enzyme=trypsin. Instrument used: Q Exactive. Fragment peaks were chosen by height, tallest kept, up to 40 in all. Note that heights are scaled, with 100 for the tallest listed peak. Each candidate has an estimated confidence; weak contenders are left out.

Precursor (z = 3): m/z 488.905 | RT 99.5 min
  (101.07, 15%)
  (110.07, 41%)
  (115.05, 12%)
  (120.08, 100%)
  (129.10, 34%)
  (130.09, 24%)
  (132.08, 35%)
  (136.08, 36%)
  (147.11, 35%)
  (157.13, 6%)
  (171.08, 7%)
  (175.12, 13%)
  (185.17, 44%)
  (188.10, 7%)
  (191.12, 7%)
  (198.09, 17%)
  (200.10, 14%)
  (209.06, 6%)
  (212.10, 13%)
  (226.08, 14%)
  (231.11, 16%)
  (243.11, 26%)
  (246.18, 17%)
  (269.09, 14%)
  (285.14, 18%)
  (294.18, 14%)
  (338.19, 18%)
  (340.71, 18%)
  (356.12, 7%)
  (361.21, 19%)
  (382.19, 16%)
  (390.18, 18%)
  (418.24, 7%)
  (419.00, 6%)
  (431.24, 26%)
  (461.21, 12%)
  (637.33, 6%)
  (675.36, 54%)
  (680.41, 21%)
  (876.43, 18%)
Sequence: NQFAQSNPFHFK (0.99)
Formula: C68H93N19O18
Calculated mass: 1463.6946 Da
Matched intensity: 59%
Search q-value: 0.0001
Protein: Cleavage and polyadenylation specificity factor (SHCRBa_261_M16_R_400, A0A059Q140)
Peak identities: 147.11 y_1 +K, 294.18 y_2 +F, 431.24 y_3 +H, 675.36 y_5 +PF, 338.19 y_5++, 243.11 b_2 +NQ, 390.18 b_3 +F, 461.21 b_4 +A, 129.10 y_1-H2O, 130.09 y_1-NH3, 226.08 b_2-NH3, 200.10 AQ internal, 212.10 NP internal, 285.14 FH internal, 382.19 PFH internal, 101.07 imm Q, 110.07 imm H, 120.08 imm F